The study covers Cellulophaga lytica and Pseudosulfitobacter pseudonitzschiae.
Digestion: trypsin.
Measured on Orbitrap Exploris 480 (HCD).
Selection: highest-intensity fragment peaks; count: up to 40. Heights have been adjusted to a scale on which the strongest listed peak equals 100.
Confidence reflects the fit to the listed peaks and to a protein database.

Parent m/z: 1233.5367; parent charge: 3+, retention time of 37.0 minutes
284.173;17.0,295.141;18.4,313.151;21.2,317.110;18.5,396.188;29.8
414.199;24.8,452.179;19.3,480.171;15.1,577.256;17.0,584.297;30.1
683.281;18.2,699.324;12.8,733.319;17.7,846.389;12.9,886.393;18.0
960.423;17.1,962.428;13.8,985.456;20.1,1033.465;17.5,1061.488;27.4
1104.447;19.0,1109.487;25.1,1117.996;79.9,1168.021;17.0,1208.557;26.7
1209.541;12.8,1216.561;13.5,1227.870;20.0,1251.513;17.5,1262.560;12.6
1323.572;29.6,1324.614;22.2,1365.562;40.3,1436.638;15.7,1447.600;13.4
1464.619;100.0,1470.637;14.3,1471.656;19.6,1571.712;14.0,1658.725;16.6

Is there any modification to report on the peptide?
No reportable modification.

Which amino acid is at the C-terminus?
Lysine (K).

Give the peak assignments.
1464.619 (b12), 1117.996 (y18^2), 1365.562 (b11), 584.297 (y4), 1323.572 (y10), 1061.488 (y8), 1208.557 (y9), 1109.487 (y18-17^2), 414.199 (int. PSQT), 313.151 (int. PSQ), 1227.870 (p-17^3), 452.179 (a4), 1104.447 (b9), 317.110 (b3), 295.141 (int. PSQ-18), 683.281 (b11^2), 1251.513 (b10), 960.423 (y7), 284.173 (y2), 1658.725 (y13), 480.171 (b4), 1470.637 (y11), 1571.712 (y12), 1447.600 (b12-17), 846.389 (y6), 699.324 (y5)

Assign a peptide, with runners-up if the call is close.
1) SDNYPFHNEFNVPSQTYSTFDFTNFDHYHK (confidence 0.99)

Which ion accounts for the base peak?
m/z 1464.619 is identified as b12, representing the first 12 residues (SDNYPFHNEFNV), charge 1+.

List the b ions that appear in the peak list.
b3, b4, b9, b10, b11 and b12.

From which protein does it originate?
Peptidase M28 (Celly_2073, F0REB9, Cellulophaga lytica), residues 253 to 282.

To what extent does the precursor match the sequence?
The computed m/z is 1233.5343; the error is therefore +1.9 ppm.